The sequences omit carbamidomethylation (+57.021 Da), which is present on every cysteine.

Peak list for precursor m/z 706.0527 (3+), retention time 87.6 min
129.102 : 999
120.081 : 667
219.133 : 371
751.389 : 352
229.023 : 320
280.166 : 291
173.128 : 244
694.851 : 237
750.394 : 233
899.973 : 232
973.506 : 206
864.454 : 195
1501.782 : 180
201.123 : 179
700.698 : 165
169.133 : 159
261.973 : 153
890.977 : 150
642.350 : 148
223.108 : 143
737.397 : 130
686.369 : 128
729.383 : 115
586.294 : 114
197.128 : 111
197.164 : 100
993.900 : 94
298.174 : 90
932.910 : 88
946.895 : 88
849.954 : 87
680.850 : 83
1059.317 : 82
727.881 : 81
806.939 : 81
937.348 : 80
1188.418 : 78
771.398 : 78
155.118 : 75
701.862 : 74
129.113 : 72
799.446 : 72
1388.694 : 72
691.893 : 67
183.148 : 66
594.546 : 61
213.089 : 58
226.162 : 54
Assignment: KAAWEAGKFGNEVIPVTVTV - highly likely
Mods: none
Elemental formula: C98H154N24O28
Calculated mass: 2115.1364 Da
Mass error: -0.1 ppm
Cleavages seen: 5 of 19
Protein match: Acetyl-CoA acetyltransferase, mitochondrial (ACAT1, P24752)
Protein positions: 223-242
Taxon: Homo sapiens
Neutral mass: 2115.136 Da
Order taken from the database: K1-E5, A6-V13, P15-T17, T19-V20
Labelled peaks: 120.08 imm. F, 201.12 y2-H2O+, 219.13 y2+, 280.17 internal-PVT-H2O, 298.17 internal-PVT, 586.29 b5+, 694.85 b13++, 751.39 b14++, 890.98 b17-H2O++, 899.97 b17++, 1388.69 b13+, 1501.78 b14+

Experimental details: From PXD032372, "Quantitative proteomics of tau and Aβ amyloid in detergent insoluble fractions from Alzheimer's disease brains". Species sampled: Homo sapiens. Experimental condition: material: frontal cortex; clinical group: Alzheimer's disease. Proteins were digested with Lys-N. Instrument used: Orbitrap Eclipse. Fragmentation used: HCD.